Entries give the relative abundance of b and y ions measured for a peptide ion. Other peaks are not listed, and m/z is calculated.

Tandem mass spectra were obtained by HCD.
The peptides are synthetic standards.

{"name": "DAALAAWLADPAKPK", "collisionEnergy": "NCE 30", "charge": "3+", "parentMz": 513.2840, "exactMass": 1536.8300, "mz_values": [147.113,187.071,244.166,258.108,270.679,328.192,363.711,371.193,372.261,420.253,443.298,540.350,548.811,584.330,640.872,655.377,676.390,699.346,726.414,812.430,839.499,1025.578,1096.615,1167.652], "intensity_values": [10,100,43,60,16,4,3,20,6,6,2,87,23,44,22,29,37,6,65,5,42,17,6,4], "label": ["y1","b2","y2","b3","y5++","y6++","y7++","b4","y3","y8++","y4","y5","y10++","y11++","y12++","y6","y13++","b7","y7","b8","y8","y9","y10","y11"]}

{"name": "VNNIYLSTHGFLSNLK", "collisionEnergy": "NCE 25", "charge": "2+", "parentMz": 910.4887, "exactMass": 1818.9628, "mz_values": [147.113,214.119,260.197,328.162,374.240,441.246,461.272,574.356,604.309,608.838,680.356,690.370,717.393,721.424,746.912,778.446,780.894,803.933,804.425,837.436,860.954,905.473,915.505,1016.552,1042.532,1099.553,1103.584,1216.668,1246.621,1359.706,1379.732,1446.738,1492.816,1560.781,1606.859,1673.865], "intensity_values": [13,26,12,83,13,55,32,19,29,2,3,21,20,9,18,48,7,51,36,17,30,2,41,28,14,7,100,64,12,16,85,3,7,4,2,3], "label": ["y1","b2","y2","b3","y3","b4","y4","y5","b5","y11++","b12++","y12++","b6","y6","y13++","y7","b14++","y14++","b7","b15++","y15++","b8","y8","y9","b9","b10","y10","y11","b11","b12","y12","b13","y13","b14","y14","b15"]}

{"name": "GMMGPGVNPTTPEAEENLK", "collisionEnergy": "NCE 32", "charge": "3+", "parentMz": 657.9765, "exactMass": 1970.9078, "mz_values": [147.113,189.069,260.197,320.110,374.240,377.131,465.232,503.282,515.756,632.325,703.362,744.317,798.399,832.405,892.430,929.457,1030.505,1228.606], "intensity_values": [30,98,14,15,19,15,68,21,5,20,35,3,4,15,2,100,19,6], "label": ["y1","b2","y2","b3","y3","b4","y8++","y4","y9++","y5","y6","b8","y15++","y7","y17++","y8","y9","y11"]}

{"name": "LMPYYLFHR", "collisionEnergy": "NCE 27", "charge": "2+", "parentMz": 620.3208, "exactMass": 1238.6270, "mz_values": [175.119,245.132,312.178,449.732,459.246,498.259,563.779,572.330,735.394,898.457,995.510], "intensity_values": [3,5,1,1,5,100,5,7,16,7,39], "label": ["y1","b2","y2","y6++","y3","y7++","y8++","y4","y5","y6","y7"]}

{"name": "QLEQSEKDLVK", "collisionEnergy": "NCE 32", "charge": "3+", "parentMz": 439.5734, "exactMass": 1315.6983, "mz_values": [147.113,242.150,246.181,301.697,359.265,366.219,371.193,409.735,473.764,474.292,479.727,499.251,538.285,585.804,594.827,602.387,731.430,818.462,946.520], "intensity_values": [100,4,25,5,26,3,5,31,12,27,2,2,32,5,8,26,9,33,4], "label": ["y1","b2","y2","y5++","y3","y6++","b3","y7++","y8++","y4","b8++","b4","y9++","b10++","y10++","y5","y6","y7","y8"]}